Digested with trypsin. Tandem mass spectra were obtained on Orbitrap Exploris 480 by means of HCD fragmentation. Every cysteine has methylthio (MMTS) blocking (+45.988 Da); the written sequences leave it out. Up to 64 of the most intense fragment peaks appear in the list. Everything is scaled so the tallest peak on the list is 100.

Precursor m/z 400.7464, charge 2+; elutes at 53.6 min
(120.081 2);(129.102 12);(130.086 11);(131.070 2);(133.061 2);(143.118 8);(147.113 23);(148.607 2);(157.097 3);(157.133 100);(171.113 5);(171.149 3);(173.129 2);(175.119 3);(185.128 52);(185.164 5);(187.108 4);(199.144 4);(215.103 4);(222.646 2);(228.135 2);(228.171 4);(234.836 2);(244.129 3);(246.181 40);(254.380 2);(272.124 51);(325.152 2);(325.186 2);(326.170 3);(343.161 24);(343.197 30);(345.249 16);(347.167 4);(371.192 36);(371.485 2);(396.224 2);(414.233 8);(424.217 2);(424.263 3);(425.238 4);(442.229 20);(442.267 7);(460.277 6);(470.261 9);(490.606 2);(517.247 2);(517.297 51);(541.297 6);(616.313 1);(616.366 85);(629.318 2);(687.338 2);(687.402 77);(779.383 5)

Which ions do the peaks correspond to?
  129.102 y1-H2O
  130.086 y1-NH3
  143.118 int. AV-CO
  147.113 y1
  157.097 int. VG
  157.133 a2
  171.113 int. AV
  171.149 int. VV-CO
  185.128 b2
  187.108 int. DV-CO
  199.144 int. VV
  215.103 int. DV
  228.135 int. AVG
  228.171 y2-H2O
  246.181 y2
  272.124 int. VGD
  343.161 int. AVGD
  345.249 y3
  371.192 int. VGDV
  442.267 y4-H2O
  460.277 y4
  517.297 y5
  616.366 y6
  687.402 y7

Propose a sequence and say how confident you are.
* LAVGDVVK - high

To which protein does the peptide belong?
Phospholipid-transporting ATPase (AXG93_2278s1440, A0A176WGP7), residues 150 to 157.

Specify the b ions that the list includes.
b2.

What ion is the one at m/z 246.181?
m/z 246.181 is identified as y2, representing the last 2 residues (VK), charge 1+.

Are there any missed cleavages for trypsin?
There are none.